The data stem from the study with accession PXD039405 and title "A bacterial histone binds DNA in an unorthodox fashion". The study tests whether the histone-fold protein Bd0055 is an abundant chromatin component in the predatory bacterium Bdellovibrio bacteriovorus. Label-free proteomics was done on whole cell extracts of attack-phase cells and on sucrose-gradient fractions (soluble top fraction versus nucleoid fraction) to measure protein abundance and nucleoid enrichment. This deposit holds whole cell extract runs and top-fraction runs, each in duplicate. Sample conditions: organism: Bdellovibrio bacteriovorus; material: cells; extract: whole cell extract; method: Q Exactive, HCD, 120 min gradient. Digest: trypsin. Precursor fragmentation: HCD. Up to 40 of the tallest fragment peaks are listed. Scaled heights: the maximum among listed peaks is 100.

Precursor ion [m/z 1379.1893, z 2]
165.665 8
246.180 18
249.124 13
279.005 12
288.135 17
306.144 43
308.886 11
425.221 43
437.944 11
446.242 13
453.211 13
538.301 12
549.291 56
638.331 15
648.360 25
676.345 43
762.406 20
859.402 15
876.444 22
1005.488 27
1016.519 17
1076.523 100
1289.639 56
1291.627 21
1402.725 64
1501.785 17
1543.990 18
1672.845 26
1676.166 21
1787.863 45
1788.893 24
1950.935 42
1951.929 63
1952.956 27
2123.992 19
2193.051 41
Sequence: FTGFIGAIYDGNVLNVAENNVSTDVK
ID confidence: 99%
PTMs: none
Formula: C123H189N31O41
Monoisotopic mass: 2756.3657 Da
Error: -0.6 ppm
Share of listed intensity explained: 74%
Bond coverage: 16 of 25
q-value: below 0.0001
Protein: Serine/threonine protein phosphatase (B9G79_06100, A0A1Z3N6S9)
Observed mass: 2756.364 Da
Assignments:
165.665 8 n/a
246.180 18 y2
249.124 13 b2
279.005 12 n/a
288.135 17 b3-18
306.144 43 b3
308.886 11 n/a
425.221 43 a4
437.944 11 n/a
446.242 13 n/a
453.211 13 b4
538.301 12 n/a
549.291 56 y5
638.331 15 n/a
648.360 25 y6
676.345 43 b7-18
762.406 20 y7
859.402 15 y8-17
876.444 22 y8
1005.488 27 y9
1016.519 17 n/a
1076.523 100 y10
1289.639 56 y12
1291.627 21 n/a
1402.725 64 y13
1501.785 17 y14
1543.990 18 n/a
1672.845 26 y16
1676.166 21 n/a
1787.863 45 y17
1788.893 24 n/a
1950.935 42 y18
1951.929 63 y18 M+1
1952.956 27 n/a
2123.992 19 n/a
2193.051 41 n/a